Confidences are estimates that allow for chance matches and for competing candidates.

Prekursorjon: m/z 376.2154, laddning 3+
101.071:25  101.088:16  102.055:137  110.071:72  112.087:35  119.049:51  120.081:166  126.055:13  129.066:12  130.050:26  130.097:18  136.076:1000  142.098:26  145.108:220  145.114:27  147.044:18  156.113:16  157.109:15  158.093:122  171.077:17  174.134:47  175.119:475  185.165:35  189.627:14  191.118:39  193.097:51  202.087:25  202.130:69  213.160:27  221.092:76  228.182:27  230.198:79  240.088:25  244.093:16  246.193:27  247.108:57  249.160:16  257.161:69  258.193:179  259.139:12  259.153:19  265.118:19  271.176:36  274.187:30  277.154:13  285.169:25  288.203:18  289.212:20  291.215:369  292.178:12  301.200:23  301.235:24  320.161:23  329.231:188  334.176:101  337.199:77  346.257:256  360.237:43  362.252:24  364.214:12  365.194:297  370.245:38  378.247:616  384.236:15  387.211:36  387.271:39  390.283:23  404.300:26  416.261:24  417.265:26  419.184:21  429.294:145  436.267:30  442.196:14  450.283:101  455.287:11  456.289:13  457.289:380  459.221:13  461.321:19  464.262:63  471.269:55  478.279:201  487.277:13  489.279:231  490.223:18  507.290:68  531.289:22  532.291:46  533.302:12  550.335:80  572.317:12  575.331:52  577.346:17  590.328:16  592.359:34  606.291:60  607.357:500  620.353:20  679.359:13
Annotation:
y1	291.215
y2	378.247
y2++	189.627
y3	507.290
b1	258.193
b2	329.231
b3	457.289
b4	620.353
y1-NH3	274.187
y2-H2O	360.237
y3-H2O	489.279
a1	230.198
a2	301.235
a3	429.294
a4	592.359
imm(Q)	101.071
imm(E)	102.055
imm(Y)	136.076
intact tag	145.108
Putative peptide: [iTRAQ4plex]-LAQYESK[iTRAQ4plex] 0.95
Theoretical neutral mass: 1125.6274 Da
Mass error: -2.6 ppm
Observed mass: 1125.624 Da
Order taken from the database: none

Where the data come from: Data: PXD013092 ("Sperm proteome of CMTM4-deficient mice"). organism=Mus musculus. Sample conditions: material: sperm; itraq mix: Cmtm4 knockout and wild type. Protease used: trypsin. The peptides were measured on Q Exactive.